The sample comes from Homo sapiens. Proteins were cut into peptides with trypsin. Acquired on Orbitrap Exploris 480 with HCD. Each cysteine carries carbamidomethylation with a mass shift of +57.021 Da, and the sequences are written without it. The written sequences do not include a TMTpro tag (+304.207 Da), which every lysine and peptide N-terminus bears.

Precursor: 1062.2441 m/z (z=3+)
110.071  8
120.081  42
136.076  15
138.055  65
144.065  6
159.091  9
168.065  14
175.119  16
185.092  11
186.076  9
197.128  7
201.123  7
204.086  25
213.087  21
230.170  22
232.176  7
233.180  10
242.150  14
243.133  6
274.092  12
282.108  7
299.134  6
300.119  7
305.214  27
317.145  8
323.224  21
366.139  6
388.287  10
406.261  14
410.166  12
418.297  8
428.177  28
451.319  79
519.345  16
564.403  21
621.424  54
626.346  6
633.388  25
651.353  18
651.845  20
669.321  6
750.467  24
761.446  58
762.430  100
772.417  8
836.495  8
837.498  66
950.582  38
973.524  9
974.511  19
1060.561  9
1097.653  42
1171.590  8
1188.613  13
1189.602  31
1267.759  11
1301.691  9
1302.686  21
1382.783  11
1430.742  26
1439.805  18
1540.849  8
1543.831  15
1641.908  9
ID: TLNQPDSQ(deam)LQLTTGN(deam)GLFLSEGLK (85%); or TLNQ(deam)PDSQLQLTTGN(deam)GLFLSEGLK (5%)
PTMs: deamidation on Q8 and deamidation on N15
Molecular formula: C128[13C]14H232N30[15N]4O47
Calculated monoisotopic mass: 3183.7160 Da
Error: -1.7 ppm
Intensity explained: 61%
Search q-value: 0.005
Protein match: Alpha-1-antitrypsin (SERPINA1, P01009)
Measured neutral mass: 3183.710 Da
Order not shown by the fragments: P5-D6, G16-L17
Annotation for the first candidate:
m/z 120.081: immonium F
m/z 185.092: internal PD-CO
m/z 201.123: internal LS
m/z 213.087: internal PD
m/z 242.150: internal LQ
m/z 243.133: internal Q(deam)L
m/z 282.108: internal PDS-H2O
m/z 300.119: internal PDS
m/z 305.214: whole tag
m/z 406.261: b1+
m/z 428.177: internal QPDS
m/z 451.319: y1+
m/z 519.345: b2+
m/z 564.403: y2+
m/z 621.424: y3+
m/z 633.388: b3+
m/z 750.467: y4+
m/z 761.446: b4+
m/z 837.498: y5+
m/z 950.582: y6+
m/z 973.524: b6+
m/z 1060.561: b7+
m/z 1097.653: y7+
m/z 1171.590: b8-H2O+
m/z 1189.602: b8+
m/z 1267.759: y9+
m/z 1302.686: b9+
m/z 1382.783: y10+
m/z 1430.742: b10+
m/z 1439.805: y11+
m/z 1540.849: y12+
m/z 1543.831: b11+
m/z 1641.908: y13+